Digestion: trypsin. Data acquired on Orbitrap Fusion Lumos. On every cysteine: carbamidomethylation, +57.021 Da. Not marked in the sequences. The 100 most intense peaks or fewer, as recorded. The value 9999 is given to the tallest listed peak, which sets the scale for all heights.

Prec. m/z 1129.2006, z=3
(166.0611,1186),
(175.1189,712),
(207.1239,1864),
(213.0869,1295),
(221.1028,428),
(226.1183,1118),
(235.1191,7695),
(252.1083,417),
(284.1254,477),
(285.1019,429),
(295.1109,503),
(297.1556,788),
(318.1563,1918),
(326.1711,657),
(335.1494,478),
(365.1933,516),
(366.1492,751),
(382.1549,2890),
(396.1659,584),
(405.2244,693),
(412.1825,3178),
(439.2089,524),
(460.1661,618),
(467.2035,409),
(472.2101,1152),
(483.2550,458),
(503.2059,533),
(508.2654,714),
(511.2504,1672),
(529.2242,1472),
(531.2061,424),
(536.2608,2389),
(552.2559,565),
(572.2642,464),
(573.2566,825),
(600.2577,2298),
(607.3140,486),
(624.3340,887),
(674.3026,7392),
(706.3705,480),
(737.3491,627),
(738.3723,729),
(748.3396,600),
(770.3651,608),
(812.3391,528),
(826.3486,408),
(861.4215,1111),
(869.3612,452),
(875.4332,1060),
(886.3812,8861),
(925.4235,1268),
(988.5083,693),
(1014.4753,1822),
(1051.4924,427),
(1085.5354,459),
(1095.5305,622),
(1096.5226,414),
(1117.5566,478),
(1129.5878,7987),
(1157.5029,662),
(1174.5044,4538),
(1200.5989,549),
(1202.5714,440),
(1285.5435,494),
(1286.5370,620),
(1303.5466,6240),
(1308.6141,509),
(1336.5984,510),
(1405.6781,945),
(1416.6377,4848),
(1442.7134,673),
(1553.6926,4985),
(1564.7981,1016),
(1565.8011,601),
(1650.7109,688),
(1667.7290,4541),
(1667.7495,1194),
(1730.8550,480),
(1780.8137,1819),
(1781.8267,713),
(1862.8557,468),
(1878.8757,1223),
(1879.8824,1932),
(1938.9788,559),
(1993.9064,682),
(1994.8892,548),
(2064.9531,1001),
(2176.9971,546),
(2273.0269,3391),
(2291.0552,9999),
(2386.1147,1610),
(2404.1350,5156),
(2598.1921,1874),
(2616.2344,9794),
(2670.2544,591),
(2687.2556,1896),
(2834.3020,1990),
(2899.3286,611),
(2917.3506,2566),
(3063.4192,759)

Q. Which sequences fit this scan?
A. AVPHM(ox)FAPDIPQADVINHLECKPDTTHCR (confident, 99%)

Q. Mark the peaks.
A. y(1) = 175.1189; y(2) = 335.1494; y(3) = 472.2101; y(4) = 573.2566; y(5) = 674.3026; y(7) = 886.3812; y(8) = 1014.4753; y(9) = 1174.5044; y(10) = 1303.5466; y(11) = 1416.6377; y(12) = 1553.6926; y(13) = 1667.7290; y(14) = 1780.8137; y(15) = 1879.8824; y(19) = 2291.0552; y(20) = 2404.1350; y(20)²⁺ = 1202.5714; y(22) = 2616.2344; y(22)²⁺ = 1308.6141; y(23) = 2687.2556; y(24) = 2834.3020; b(4) = 405.2244; b(5) = 552.2559; b(7) = 770.3651; b(10) = 1095.5305; y(7)-NH3 = 869.3612; y(10)-H2O = 1285.5435; y(10)-NH3 = 1286.5370; y(13)-NH3 = 1650.7109; y(15)-NH3 = 1862.8557; y(18)-NH3 = 2176.9971; y(19)-H2O = 2273.0269; y(20)-H2O = 2386.1147; y(22)-H2O = 2598.1921; y(23)-NH3 = 2670.2544; y(25)-CH4SO = 2917.3506; internal PH-CO = 207.1239; internal PD = 213.0869; internal PQ = 226.1183; internal PH = 235.1191; internal NH = 252.1083; internal APD = 284.1254; internal HM(ox) = 285.1019; internal M(ox)F = 295.1109; internal PQA = 297.1556; internal PDI = 326.1711; internal INH = 365.1933; internal M(ox)FA = 366.1492; internal PHM(ox) = 382.1549; internal PQAD = 412.1825; internal HM(ox)FA = 503.2059; internal PQADV = 511.2504; internal PHM(ox)F = 529.2242; internal PHM(ox)FA = 600.2577; internal PQADVI = 624.3340; y(14) iso1 = 1781.8267

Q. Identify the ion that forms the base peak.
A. Ion y(19) is the peak at m/z 2291.0552: the last 19 residues (PQADVINHLECKPDTTHCR), charge 1+.

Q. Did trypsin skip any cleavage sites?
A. Count: 0.

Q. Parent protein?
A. Uncharacterized protein (g.25157, A0A1B6EMT4, Cuerna arida), residues 61 to 89.